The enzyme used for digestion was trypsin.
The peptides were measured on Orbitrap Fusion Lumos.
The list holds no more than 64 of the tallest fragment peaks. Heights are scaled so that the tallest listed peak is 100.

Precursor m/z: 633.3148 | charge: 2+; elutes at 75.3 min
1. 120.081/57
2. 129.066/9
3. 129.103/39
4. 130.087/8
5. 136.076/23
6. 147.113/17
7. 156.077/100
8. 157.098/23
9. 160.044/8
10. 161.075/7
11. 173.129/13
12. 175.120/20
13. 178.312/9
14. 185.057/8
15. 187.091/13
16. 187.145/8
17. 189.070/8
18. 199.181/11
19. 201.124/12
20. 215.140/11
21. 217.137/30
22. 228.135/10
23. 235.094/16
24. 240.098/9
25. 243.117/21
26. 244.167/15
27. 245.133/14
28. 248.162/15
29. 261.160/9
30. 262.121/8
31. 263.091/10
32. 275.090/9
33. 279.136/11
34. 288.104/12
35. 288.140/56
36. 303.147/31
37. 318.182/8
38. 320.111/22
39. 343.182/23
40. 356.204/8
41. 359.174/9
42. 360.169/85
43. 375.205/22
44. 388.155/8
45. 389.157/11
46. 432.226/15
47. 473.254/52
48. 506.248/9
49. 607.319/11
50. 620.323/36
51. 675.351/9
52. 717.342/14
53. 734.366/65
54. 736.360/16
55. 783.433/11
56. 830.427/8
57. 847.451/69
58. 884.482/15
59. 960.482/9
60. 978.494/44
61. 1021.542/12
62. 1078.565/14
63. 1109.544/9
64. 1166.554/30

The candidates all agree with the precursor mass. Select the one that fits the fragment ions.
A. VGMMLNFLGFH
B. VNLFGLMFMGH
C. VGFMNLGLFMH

A, peptide VGMMLNFLGFH.

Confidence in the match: 99%
Ions assigned:
* 120.081 = imm F
* 129.103 = a2
* 156.077 = y1
* 157.098 = b2
* 161.075 = int(GM-28)
* 189.070 = int(GM)
* 217.137 = int(ML-28)
* 228.135 = int(LN)
* 235.094 = int(MM-28)
* 245.133 = int(ML)
* 261.160 = int(FL)
* 262.121 = int(NF)
* 263.091 = int(MM)
* 288.140 = b3
* 303.147 = y2
* 318.182 = int(FLG)
* 320.111 = int(GMM)
* 359.174 = y6-17^2
* 360.169 = y3
* 375.205 = int(LNF)
* 432.226 = int(NFLG)
* 473.254 = y4
* 506.248 = int(MLNF)
* 620.323 = y5
* 717.342 = y6-17
* 734.366 = y6
* 830.427 = y7-17
* 847.451 = y7
* 978.494 = y8
* 1109.544 = y9
* 1166.554 = y10